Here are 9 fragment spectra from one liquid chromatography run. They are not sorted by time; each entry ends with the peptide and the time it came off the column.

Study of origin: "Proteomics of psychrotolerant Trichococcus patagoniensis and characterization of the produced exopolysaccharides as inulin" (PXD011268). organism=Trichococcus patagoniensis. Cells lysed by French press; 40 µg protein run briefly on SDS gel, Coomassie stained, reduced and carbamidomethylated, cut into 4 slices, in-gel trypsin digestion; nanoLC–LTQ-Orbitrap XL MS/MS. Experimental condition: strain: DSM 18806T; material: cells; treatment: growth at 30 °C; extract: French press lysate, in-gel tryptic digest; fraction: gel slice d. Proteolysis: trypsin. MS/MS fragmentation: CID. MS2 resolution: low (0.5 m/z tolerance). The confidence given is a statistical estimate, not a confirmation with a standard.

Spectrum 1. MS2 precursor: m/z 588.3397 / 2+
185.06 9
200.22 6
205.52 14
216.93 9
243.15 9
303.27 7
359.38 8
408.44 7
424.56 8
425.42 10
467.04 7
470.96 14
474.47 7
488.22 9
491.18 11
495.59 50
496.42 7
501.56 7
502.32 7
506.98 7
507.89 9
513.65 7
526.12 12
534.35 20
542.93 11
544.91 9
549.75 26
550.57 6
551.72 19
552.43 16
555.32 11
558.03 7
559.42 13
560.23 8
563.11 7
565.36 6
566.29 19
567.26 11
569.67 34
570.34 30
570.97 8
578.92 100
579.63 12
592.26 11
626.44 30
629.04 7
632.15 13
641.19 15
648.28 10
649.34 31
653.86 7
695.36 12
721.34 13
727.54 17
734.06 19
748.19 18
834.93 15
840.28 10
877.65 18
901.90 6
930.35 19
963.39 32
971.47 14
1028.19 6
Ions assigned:
* 734.06 = y_7
* 963.39 = y_9 +KT
* 626.44 = b_6
* 727.54 = b_7 +T
* 840.28 = b_8 +L
* 971.47 = b_9 +M
* 185.06 = a_2
* 578.92 = p-H2O++
Top candidate: VLKTALTLMGE
Confidence: very high, 99%
Runners-up: none in contention
Recorded at 36.6 min

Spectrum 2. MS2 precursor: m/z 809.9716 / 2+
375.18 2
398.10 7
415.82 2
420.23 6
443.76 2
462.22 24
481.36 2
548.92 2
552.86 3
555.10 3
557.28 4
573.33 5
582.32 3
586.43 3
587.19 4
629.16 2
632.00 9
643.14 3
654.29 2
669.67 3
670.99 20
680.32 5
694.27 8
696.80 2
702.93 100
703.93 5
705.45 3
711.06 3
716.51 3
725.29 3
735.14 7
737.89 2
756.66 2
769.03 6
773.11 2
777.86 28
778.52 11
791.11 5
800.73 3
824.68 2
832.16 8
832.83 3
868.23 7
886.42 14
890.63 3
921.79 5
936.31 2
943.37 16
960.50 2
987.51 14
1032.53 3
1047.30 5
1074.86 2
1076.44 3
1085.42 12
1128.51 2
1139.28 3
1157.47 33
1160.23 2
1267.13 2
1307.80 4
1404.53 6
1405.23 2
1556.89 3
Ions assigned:
* 462.22 = y_4
* 632.00 = y_6 +GI
* 832.16 = y_8 +VT
* 960.50 = y_9 +K
* 1047.30 = y_10 +S
* 654.29 = y_12++ +FL
* 1404.53 = y_13 +P
* 702.93 = y_13++
* 886.42 = b_8
* 987.51 = b_9 +T
* 1157.47 = b_11 +GI
* 943.37 = y_9-NH3
* 868.23 = b_8-H2O
* 694.27 = y_13-H2O++ or y_13-NH3++
* 800.73 = p-H2O++
Top candidate: TIPFLSKVTGIPM(+15.99)AK
Confidence: very high, 99%
Runners-up: none in contention
Recorded at 39.8 min

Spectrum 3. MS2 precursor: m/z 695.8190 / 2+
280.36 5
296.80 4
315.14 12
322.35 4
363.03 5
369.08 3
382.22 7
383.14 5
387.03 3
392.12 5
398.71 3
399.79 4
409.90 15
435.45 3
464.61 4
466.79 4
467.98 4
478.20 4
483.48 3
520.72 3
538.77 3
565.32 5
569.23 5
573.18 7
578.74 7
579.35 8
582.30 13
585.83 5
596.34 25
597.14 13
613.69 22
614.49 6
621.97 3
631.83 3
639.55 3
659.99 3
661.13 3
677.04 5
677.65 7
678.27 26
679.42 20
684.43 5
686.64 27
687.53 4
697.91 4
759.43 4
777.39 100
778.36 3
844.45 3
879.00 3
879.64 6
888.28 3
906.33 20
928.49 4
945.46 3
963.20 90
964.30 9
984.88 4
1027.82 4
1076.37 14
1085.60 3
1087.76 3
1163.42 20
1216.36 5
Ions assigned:
* 363.03 = y_3 +GMR
* 478.20 = y_4 +D
* 565.32 = y_5 +S
* 777.39 = y_7 +PD
* 906.33 = y_8 +E
* 963.20 = y_9 +G
* 1076.37 = y_10 +I
* 1163.42 = y_11 +S
* 582.30 = y_11++
* 315.14 = b_3 +LNS
* 1085.60 = b_11
* 1216.36 = b_12 +M
* 888.28 = y_8-H2O
* 945.46 = y_9-H2O
* 596.34 = b_6-H2O
* 686.64 = p-H2O++
* 597.14 = b_6-H2O M+1
* 778.36 = y_7 M+1
* 964.30 = y_9 M+1
Top candidate: LNSIGEPDSDGMR
Confidence: very high, 99%
Runners-up: none in contention
Recorded at 19.6 min

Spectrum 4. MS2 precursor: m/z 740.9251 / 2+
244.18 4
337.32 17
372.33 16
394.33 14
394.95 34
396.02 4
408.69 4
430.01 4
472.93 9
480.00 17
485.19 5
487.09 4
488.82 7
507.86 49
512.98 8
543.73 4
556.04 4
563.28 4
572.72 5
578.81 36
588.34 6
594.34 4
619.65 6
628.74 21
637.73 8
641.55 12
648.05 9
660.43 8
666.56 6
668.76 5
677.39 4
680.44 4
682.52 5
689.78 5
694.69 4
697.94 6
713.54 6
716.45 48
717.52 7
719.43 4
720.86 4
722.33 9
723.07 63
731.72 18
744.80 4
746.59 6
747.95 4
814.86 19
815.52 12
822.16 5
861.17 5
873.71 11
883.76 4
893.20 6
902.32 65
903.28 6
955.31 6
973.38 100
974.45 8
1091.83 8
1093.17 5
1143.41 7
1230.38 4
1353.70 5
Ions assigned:
* 244.18 = y_2 +PK
* 372.33 = y_3 +K
* 588.34 = y_5 +TD
* 716.45 = y_7 +GA
* 815.52 = y_8 +V
* 902.32 = y_9 +S
* 973.38 = y_10 +A
* 543.73 = y_11++ +L
* 1143.41 = y_12 +G
* 628.74 = y_13++ +I
* 394.95 = b_4
* 507.86 = b_5 +L
* 822.16 = b_9
* 893.20 = b_10 +A
* 955.31 = y_10-H2O
* 648.05 = b_7-H2O
* 480.00 = a_5
* 731.72 = p-H2O++
* 396.02 = b_4 M+1
* 717.52 = y_7 M+1
* 903.28 = y_9 M+1
* 974.45 = y_10 M+1
Top candidate: (-17.03)-QLIGLASVGATDKPK
Confidence: very high, 99%
Runners-up: none in contention
Recorded at 37.0 min

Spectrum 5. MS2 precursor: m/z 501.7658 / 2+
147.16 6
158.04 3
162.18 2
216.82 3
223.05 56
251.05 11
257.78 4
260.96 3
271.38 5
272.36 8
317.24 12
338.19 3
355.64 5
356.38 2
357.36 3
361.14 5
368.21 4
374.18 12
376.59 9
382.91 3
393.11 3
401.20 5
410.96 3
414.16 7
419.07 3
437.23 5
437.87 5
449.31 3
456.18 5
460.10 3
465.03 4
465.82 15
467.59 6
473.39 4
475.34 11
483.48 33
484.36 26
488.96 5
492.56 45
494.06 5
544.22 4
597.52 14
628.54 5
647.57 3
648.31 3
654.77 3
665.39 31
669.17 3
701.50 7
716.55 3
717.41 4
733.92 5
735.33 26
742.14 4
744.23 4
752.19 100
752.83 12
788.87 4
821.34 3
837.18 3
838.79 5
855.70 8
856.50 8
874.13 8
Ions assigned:
* 147.16 = y_1 +K
* 374.18 = y_3 +LN
* 665.39 = y_5 +YK
* 752.19 = y_6 +S
* 376.59 = y_6++
* 251.05 = b_2 +SY
* 338.19 = b_3 +S
* 735.33 = y_6-NH3
* 223.05 = a_2
* 492.56 = p-H2O++
Top candidate: SYSYKLNK
Confidence: very high, 98%
Runners-up: none in contention
Recorded at 14.6 min

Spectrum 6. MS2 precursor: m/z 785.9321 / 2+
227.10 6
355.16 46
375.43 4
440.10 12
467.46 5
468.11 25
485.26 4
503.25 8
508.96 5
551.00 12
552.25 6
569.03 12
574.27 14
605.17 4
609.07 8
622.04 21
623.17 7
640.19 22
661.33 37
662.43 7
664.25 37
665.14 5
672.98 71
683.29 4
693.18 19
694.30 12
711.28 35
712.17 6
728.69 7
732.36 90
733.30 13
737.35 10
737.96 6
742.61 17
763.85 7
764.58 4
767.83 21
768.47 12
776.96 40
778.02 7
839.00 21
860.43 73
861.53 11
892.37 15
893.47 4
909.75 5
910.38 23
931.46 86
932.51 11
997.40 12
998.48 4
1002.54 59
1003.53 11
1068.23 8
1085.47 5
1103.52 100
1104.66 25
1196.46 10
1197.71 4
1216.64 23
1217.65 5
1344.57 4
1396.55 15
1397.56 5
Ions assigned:
* 503.25 = y_4
* 574.27 = y_5 +A
* 661.33 = y_6 +S
* 732.36 = y_7 +A
* 860.43 = y_8 +K
* 931.46 = y_9 +A
* 1002.54 = y_10 +A
* 1103.52 = y_11 +T
* 1216.64 = y_12 +I
* 609.07 = y_12++
* 1344.57 = y_13 +Q
* 672.98 = y_13++
* 737.35 = y_14++ +E
* 227.10 = b_2 +PE
* 355.16 = b_3 +Q
* 468.11 = b_4 +I
* 640.19 = b_6 +TA
* 711.28 = b_7 +A
* 910.38 = b_9 +KA
* 997.40 = b_10 +S
* 1196.46 = b_12 +AQ
* 1396.55 = b_14 +TV
* 485.26 = y_4-H2O
* 1085.47 = y_11-H2O
* 892.37 = b_9-H2O
* 440.10 = a_4
* 683.29 = a_7
* 776.96 = p-H2O++
* 662.43 = y_6 M+1
* 712.17 = b_7 M+1
* 733.30 = y_7 M+1
* 861.53 = y_8 M+1
* 932.51 = y_9 M+1
* 998.48 = b_10 M+1
* 1003.53 = y_10 M+1
* 1104.66 = y_11 M+1
* 1217.65 = y_12 M+1
* 1397.56 = b_14 M+1
Top candidate: PEQITAAKASAQTVR
Confidence: very high, 99%
Runners-up: none in contention
Recorded at 14.3 min

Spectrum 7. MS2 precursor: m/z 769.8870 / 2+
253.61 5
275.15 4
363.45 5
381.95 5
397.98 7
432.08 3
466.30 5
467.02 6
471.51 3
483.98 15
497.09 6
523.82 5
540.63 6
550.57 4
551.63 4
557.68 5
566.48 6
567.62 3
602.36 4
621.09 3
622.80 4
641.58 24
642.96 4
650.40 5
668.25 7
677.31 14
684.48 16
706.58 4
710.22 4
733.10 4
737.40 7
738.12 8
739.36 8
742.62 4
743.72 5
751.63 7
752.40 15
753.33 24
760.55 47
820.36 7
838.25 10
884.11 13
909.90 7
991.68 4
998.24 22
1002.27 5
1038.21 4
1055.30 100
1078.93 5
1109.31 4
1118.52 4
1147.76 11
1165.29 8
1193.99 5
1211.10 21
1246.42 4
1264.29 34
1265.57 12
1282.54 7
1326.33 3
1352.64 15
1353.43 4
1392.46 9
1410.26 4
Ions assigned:
* 275.15 = y_3 +GAK
* 884.11 = y_8
* 998.24 = y_9 +N
* 1055.30 = y_10 +G
* 1282.54 = y_13 +AGV
* 641.58 = y_13++
* 677.31 = y_14++ +A
* 483.98 = b_6
* 1002.27 = b_11
* 1165.29 = b_12 +Y
* 1264.29 = b_13 +V
* 1392.46 = b_15 +GA
* 1038.21 = y_10-NH3
* 467.02 = b_6-NH3
* 838.25 = b_10-NH3
* 1246.42 = b_13-H2O
* 760.55 = p-H2O++
Top candidate: GQAAGVGNSIM(+15.99)YVGAK
Confidence: very high, 99%
Runners-up: none in contention
Recorded at 22.1 min

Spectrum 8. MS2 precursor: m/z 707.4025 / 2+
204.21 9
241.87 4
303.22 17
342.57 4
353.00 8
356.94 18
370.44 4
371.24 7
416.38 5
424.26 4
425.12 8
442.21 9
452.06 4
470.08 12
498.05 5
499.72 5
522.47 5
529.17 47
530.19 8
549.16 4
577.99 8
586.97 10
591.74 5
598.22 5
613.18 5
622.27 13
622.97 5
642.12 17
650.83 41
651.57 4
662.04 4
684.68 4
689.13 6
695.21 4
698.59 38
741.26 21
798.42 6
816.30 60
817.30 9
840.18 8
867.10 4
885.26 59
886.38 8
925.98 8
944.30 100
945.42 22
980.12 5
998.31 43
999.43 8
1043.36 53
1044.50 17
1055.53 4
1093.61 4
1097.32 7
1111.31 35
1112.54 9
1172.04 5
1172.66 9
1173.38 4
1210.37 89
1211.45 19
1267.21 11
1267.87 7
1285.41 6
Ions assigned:
* 204.21 = y_2 +GK
* 303.22 = y_3 +V
* 529.17 = y_5 +IL
* 816.30 = y_8 +DGD
* 944.30 = y_9 +K
* 1043.36 = y_10 +V
* 1172.66 = y_11 +E
* 586.97 = y_11++
* 622.27 = y_12++ +A
* 650.83 = y_13++ +G
* 241.87 = b_3 +IGA
* 470.08 = b_5 +EV
* 598.22 = b_6 +K
* 356.94 = b_7++ +D
* 885.26 = b_9 +GD
* 998.31 = b_10 +I
* 1111.31 = b_11 +L
* 1210.37 = b_12 +V
* 353.00 = b_4-H2O
* 452.06 = b_5-H2O
* 695.21 = b_7-H2O
* 867.10 = b_9-H2O
* 442.21 = a_5
* 698.59 = p-H2O++
* 530.19 = y_5 M+1
* 817.30 = y_8 M+1
* 886.38 = b_9 M+1
* 945.42 = y_9 M+1
* 999.43 = b_10 M+1
* 1044.50 = y_10 M+1
* 1211.45 = b_12 M+1
Top candidate: IGAEVKDGDILVGK
Confidence: very high, 99%
Runners-up: none in contention
Recorded at 25.1 min

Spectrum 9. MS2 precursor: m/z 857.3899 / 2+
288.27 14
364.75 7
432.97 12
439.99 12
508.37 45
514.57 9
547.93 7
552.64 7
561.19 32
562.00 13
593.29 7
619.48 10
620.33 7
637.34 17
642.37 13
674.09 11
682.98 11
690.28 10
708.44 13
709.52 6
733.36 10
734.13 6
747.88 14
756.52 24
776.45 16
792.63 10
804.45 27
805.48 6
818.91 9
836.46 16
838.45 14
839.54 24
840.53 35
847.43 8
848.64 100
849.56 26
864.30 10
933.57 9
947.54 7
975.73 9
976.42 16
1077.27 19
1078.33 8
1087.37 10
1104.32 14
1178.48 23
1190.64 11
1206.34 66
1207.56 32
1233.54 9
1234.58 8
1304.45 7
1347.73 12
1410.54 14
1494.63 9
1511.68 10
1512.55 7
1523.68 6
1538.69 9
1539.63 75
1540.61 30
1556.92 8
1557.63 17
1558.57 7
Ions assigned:
* 508.37 = y_4
* 637.34 = y_5 +E
* 864.30 = y_7 +AR
* 432.97 = y_7++
* 561.19 = y_9++ +QE
* 682.98 = y_11++ +NE
* 1511.68 = y_12 +F
* 756.52 = y_12++
* 593.29 = b_5
* 1077.27 = b_9
* 1206.34 = b_10 +E
* 1410.54 = b_12 +GF
* 1539.63 = b_13 +E
* 847.43 = y_7-NH3
* 976.42 = y_8-NH3
* 1233.54 = y_10-NH3
* 1494.63 = y_12-NH3
* 1178.48 = a_10
* 848.64 = p-H2O++
* 1078.33 = b_9 M+1
* 1234.58 = y_10-NH3 M+1
* 1512.55 = y_12 M+1
* 1540.61 = b_13 M+1
Top candidate: MAFNEQEAREGFER
Confidence: very high, 99%
Runners-up: none in contention
Recorded at 25.0 min